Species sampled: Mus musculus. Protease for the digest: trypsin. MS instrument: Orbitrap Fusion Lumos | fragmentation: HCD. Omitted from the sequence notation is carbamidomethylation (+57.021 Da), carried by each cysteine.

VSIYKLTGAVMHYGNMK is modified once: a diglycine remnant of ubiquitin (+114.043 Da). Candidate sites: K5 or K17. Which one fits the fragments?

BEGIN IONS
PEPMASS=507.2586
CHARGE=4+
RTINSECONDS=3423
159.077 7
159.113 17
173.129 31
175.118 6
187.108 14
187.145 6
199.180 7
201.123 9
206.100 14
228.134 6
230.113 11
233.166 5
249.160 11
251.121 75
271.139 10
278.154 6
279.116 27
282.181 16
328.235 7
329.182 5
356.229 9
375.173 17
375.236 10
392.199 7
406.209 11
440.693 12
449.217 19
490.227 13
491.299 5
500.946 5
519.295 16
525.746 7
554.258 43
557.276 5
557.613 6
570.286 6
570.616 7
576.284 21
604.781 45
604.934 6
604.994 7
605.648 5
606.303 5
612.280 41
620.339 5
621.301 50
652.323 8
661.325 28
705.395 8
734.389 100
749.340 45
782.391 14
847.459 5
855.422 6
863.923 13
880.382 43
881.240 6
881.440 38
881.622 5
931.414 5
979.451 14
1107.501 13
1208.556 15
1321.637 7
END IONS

Position of the modification: K5. Written out: VSIYK[GG]LTGAVMHYGNMK. y11++ at 604.781, y6 at 749.340 and y7 at 880.382 will fit K5 but will not fit K17.

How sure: fairly confident
Labelled peaks:
ion	m/z
int(TG)	159.077
a2	159.113
int(SI-CO)	173.129
b2	187.108
int(SI)	201.123
int(GAV)	228.134
int(TGA)	230.113
y2	278.154
b3-H2O	282.181
int(K[GG]L-CO)	328.235
int(TGAV)	329.182
int(K[GG]L)	356.229
y6++	375.173
y3	392.199
int(YK[GG])	406.209
y7++	440.693
y4	449.217
y8++	490.227
int(IYK[GG])	519.295
y9++	525.746
y10++	554.258
y14+++	576.284
y11++	604.781
y5	612.280
int(YK[GG]LT)	620.339
y12-H2O++	652.323
y12++	661.325
b5	705.395
y6	749.340
y13++	782.391
y14++	863.923
y7	880.382
y8	979.451
y10	1107.501
y11	1208.556
y12	1321.637